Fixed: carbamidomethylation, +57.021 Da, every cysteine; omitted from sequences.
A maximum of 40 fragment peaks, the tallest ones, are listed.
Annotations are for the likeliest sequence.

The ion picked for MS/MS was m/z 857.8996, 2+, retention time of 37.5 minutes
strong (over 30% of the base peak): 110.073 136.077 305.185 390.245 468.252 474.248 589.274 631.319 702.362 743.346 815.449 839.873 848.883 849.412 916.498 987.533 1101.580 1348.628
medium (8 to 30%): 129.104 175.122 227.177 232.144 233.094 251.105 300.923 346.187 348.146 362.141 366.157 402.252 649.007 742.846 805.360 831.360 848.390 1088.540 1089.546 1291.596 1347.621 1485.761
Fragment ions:
ion	m/z
Imm-Y	136.077
y1	175.122
IL internal	227.177
y2	232.144
b2-H2O	233.094
b2	251.105
y3	346.187
b3-H2O	362.141
y4	474.248
y5	589.274
y6	702.362
y7	815.449
y8	916.498
y9	987.533
y10	1101.580
Proposed peptides: {"YSESM(ox)NATILDQNGR": 0.99}
Formula: C69H111N21O28S
Monoisotopic mass: 1713.7628 Da
Precursor error: +12.7 ppm
Share of listed intensity explained: 43%
Bonds covered: 11 of 14
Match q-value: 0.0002
Order not shown by the fragments: Y1-S2, E3-M5

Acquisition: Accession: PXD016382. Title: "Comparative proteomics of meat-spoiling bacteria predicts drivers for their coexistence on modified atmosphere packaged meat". Recorded for this sample: material: bacterial cells; medium: meat simulation medium; time: exponential growth phase. Peptides were produced with trypsin as the protease. Recorded with HCD fragmentation (instrument: Q Exactive HF-X).